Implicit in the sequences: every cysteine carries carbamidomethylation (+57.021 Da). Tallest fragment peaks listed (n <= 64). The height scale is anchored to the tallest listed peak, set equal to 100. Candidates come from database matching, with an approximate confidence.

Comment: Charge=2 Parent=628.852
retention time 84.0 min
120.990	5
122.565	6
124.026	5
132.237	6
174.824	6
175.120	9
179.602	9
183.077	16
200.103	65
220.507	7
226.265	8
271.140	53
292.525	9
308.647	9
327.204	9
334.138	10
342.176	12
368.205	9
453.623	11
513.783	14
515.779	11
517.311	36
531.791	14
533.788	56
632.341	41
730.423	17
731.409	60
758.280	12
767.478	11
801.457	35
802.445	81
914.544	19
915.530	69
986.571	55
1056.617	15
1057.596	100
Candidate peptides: {"AQAALAVN[Deamidated]ISAAR": "very high"}
Calculated monoisotopic mass: 1255.6884 Da
Matched intensity: 67%
Source protein: T-complex protein 1 subunit zeta (CCT6A, P40227)
Residues: 16-28
Species: Homo sapiens
Annotated peaks:
175.120  y1
517.311  y5
632.341  y6
731.409  y7
802.445  y8
915.530  y9
986.571  y10
1057.596  y11
200.103  b2
271.140  b3
342.176  b4
183.077  b2-NH3
327.204  int AALA

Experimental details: Sampled organism(s): Homo sapiens. Experimental condition: run type: fraction series; strain: HEK293; material: cells; dose: 250 µg peptide; fraction: 06. Digestion protease: trypsin. MS/MS fragmentation: HCD.